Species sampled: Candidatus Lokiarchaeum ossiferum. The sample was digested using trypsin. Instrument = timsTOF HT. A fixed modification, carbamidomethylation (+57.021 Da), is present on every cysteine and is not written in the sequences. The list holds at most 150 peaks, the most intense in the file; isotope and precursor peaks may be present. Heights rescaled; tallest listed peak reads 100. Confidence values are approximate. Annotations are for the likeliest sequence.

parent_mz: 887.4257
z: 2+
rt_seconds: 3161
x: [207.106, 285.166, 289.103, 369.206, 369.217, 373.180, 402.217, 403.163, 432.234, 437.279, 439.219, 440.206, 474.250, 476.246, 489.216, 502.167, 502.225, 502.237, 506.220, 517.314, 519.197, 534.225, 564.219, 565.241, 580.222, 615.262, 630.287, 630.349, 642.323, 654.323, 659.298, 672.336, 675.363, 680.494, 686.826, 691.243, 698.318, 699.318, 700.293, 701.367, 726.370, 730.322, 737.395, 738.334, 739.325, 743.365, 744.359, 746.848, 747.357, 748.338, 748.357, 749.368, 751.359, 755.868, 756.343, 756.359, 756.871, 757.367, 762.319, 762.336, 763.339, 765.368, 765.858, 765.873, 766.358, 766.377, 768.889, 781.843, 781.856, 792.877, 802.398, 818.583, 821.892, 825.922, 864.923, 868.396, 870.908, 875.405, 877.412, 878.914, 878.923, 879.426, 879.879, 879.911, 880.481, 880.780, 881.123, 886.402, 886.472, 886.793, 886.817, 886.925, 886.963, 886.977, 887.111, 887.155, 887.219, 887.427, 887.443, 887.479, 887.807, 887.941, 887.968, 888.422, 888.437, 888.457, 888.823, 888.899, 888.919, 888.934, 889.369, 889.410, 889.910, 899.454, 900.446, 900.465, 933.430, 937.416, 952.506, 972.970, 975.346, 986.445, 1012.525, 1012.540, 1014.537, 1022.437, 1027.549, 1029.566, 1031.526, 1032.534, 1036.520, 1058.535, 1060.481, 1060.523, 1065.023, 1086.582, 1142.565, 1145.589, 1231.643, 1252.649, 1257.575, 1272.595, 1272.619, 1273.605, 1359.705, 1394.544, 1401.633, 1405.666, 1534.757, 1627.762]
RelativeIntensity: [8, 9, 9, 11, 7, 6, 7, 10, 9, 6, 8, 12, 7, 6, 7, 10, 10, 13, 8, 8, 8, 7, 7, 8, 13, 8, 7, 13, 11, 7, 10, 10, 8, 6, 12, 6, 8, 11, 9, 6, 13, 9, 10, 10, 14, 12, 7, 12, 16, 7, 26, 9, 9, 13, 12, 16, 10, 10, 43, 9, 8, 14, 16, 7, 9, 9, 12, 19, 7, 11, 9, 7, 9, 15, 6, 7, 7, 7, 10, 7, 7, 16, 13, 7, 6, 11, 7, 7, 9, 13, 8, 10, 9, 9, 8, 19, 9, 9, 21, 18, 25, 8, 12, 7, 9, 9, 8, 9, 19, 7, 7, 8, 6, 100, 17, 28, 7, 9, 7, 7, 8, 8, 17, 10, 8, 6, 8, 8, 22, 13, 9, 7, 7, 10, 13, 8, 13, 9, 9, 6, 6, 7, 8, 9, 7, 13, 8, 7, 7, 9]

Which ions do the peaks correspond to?
439.219 y3 +YEK, 802.398 y6 +YSL, 899.454 y7 +P, 1012.540 y8 +I, 1272.619 y10 +ME, 765.368 y12^2+ +QE, 502.237 b4, 762.319 b6 +ME, 875.405 b7 +I, 1627.762 b13, 756.359 y12-H2O^2+, 615.262 b5-H2O, 878.914 precursor-NH3^2+, 887.427 precursor^2+, 765.873 y12^2+ 13C, 766.377 y12^2+ 13C2, 900.465 y7 13C

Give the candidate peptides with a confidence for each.
MIQEMEIPYSLYEK - near certain

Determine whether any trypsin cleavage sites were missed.
No.

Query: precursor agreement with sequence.
The theoretical value, m/z 887.4255, yields a relative error of +0.2 ppm.